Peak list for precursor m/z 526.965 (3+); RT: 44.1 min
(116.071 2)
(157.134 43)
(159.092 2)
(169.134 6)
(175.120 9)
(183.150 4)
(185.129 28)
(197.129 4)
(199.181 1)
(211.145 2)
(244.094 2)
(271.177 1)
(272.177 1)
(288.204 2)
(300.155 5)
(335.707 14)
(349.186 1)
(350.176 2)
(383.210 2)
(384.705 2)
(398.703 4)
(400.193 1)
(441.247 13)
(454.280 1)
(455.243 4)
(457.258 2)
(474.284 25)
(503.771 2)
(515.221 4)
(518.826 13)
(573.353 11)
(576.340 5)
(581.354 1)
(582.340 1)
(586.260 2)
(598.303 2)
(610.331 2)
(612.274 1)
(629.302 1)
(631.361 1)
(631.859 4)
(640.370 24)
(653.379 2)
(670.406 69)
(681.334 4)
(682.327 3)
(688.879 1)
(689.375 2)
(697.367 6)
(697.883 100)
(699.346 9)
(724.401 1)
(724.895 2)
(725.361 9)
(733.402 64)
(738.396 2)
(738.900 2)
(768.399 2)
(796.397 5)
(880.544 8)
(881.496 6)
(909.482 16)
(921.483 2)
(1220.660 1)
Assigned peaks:
175.120 y1+ +R
288.204 y2+ +I
474.284 y3+ +W
573.353 y4+ +V
670.406 y5+ +P
335.707 y5++
880.544 y7+ +PI
518.826 y8++ +R
576.340 y9++ +D
640.370 y10++ +Q
697.883 y11++ +D
733.402 y12++ +A
185.129 b2+ +LA
300.155 b3+ +D
699.346 b6+ +QDR
350.176 b6++
796.397 b7+ +P
398.703 b7++
909.482 b8+ +I
455.243 b8++
503.771 b9++ +P
271.177 y2-NH3+
457.258 y3-NH3+
653.379 y5-NH3+
631.361 y10-H2O++
631.859 y10-NH3++
688.879 y11-H2O++
689.375 y11-NH3++
724.401 y12-H2O++
724.895 y12-NH3++
681.334 b6-H2O+
157.134 a2+
768.399 a7+
169.134 internal-PV-CO
183.150 internal-PI-CO
197.129 internal-PV
211.145 internal-PI
244.094 internal-DQ
383.210 internal-PVW
400.193 internal-QDR
515.221 internal-DQDR
159.092 W immonium
Best match: LADQDRPIPVWIR
How sure: confident, 99%
Formula: C72H115N21O19; Calculated mass: 1577.8678 Da; Cleavages seen: 12 of 12; Source protein: 1-acylglycerol-3-phosphate O-acyltransferase ABHD5 (ABHD5, Q8WTS1); Taxon: Homo sapiens; Neutral mass: 1577.873 Da

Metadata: Origin (species): Homo sapiens. MS2 fragmentation method: HCD.